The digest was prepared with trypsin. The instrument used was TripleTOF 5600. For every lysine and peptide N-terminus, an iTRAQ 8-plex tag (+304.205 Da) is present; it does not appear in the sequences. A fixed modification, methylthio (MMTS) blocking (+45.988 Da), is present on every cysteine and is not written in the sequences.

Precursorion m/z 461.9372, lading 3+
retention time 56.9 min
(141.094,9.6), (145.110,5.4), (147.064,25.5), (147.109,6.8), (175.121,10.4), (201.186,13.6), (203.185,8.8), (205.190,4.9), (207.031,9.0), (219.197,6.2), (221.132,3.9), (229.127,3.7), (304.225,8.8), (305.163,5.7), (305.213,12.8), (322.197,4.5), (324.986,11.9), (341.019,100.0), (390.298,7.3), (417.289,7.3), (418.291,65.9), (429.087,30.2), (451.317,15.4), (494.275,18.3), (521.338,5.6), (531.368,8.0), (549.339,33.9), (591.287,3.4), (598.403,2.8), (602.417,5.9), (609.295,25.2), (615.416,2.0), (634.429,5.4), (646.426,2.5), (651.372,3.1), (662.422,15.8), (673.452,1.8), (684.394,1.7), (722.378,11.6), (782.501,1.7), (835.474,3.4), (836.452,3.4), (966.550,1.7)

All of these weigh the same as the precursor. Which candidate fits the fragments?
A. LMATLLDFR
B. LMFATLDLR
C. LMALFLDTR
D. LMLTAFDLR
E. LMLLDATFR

E, sequence LMLLDATFR. Ion matches (b and y): 4 for A, 4 for B, 4 for C, 6 for D and 8 for E.

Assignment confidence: very high
Ion assignments:
y1 175.12
y2-NH3 305.16
cleaved tag 305.21
a1 390.30
b1 418.29
y4 494.28
a2 521.34
b2 549.34
y5-H2O 591.29
y5 609.30
a3 634.43
b3 662.42
y6 722.38
y7 835.47